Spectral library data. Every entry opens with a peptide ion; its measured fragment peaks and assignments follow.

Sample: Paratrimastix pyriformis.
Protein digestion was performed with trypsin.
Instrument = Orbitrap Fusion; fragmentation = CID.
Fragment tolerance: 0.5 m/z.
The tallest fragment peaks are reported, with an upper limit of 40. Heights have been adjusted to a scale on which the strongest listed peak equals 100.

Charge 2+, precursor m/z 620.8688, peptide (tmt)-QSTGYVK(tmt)
230.24,36
247.31,6
330.31,18 a1
358.22,48 b1
359.22,3
376.26,54 y1
377.27,4 y1 isotope
417.30,5 a2
445.28,24 b2
475.39,21 y2
502.26,4
518.30,4 a3
528.39,6 b3-H2O
542.02,7
546.29,19 b3
585.30,3 b4-H2O
597.47,4
598.80,26
603.04,25
605.84,9
612.07,90 parent-H2O^2
638.43,13 y3
695.30,43 y4
696.39,3 y4 isotope
738.34,7 a5
766.34,31 b5
796.53,35 y5
837.40,5 a6
865.44,43 b6
866.71,4
882.83,5
883.54,100 y6
994.64,5
1011.57,30
1065.64,9
1068.57,5
1082.67,69
1083.76,76
1085.66,33
1086.76,55
Reliability: high